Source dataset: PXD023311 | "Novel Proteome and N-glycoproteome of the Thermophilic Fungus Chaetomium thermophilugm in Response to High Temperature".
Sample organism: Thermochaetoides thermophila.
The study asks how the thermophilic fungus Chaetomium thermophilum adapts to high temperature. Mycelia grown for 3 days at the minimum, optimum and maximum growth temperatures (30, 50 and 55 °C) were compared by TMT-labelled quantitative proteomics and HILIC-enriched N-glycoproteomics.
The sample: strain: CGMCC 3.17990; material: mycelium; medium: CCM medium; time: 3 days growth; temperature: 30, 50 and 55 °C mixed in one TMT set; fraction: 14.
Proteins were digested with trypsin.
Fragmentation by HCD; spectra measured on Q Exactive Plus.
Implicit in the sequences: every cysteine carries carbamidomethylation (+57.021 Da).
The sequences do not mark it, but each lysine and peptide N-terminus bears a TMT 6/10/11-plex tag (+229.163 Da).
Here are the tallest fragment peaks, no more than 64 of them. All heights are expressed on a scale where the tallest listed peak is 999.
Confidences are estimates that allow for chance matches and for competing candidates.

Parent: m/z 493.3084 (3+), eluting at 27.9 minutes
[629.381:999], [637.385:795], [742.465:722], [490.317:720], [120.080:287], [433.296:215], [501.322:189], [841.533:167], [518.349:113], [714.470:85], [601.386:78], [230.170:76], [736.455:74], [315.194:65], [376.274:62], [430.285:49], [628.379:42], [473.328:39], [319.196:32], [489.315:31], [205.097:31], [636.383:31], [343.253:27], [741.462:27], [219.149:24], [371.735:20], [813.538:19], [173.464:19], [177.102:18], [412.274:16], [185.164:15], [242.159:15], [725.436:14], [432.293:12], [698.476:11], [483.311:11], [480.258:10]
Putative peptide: LSAQLVFGGK, almost certain, 99%
Modifications: only the fixed ones
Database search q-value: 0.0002
Protein match: Putative nitroreductase family protein (CTHT_0068060, G0SGZ0)
Position in protein: 175-184
Species: Chaetomium thermophilum
Measured neutral mass: 1476.903 Da
Residues the ladder does not order: none
Labelled peaks: {"imm(F)": 120.080, "FG-CO internal": 177.102, "FG internal": 205.097, "cleaved tag": 230.170, "y4 2+": 319.196, "b1": 343.253, "y1": 376.274, "b2-H2O": 412.274, "b2": 430.285, "y2": 433.296, "a3": 473.328, "b3-H2O": 483.311, "y3": 490.317, "b3": 501.322, "a4": 601.386, "b4": 629.381, "y4": 637.385, "a5": 714.470, "b5-NH3": 725.436, "y5": 736.455, "b5": 742.465, "a6": 813.538, "b6": 841.533}